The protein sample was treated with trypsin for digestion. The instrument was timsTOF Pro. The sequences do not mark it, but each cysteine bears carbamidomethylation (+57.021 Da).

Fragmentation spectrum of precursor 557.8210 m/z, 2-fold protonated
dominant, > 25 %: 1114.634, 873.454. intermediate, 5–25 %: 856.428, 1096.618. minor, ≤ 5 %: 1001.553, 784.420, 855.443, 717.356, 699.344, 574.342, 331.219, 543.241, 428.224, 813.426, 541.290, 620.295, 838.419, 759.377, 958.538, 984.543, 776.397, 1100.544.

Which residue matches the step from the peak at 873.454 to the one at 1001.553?
Between the peaks lies a gap of 128.099, matching lysine (K), for which the residue mass is 128.095.

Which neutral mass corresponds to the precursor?
The expression (m/z − 1.00728) × 2 evaluates to 1113.627 Da.

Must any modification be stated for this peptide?
Nope.

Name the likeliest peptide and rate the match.
LKPSDKDRR
Chance of being right: 99%

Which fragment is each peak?
1114.634 -> precursor+; 873.454 -> y7+; 856.428 -> y7-NH3+; 1001.553 -> y8+; 784.420 -> b7+; 855.443 -> y7-H2O+; 699.344 -> int. PSDKDR; 574.342 -> y4+; 331.219 -> y2+; 543.241 -> int. PSDKD; 428.224 -> y7-H2O++; 541.290 -> b5+; 759.377 -> y6-NH3+; 776.397 -> y6+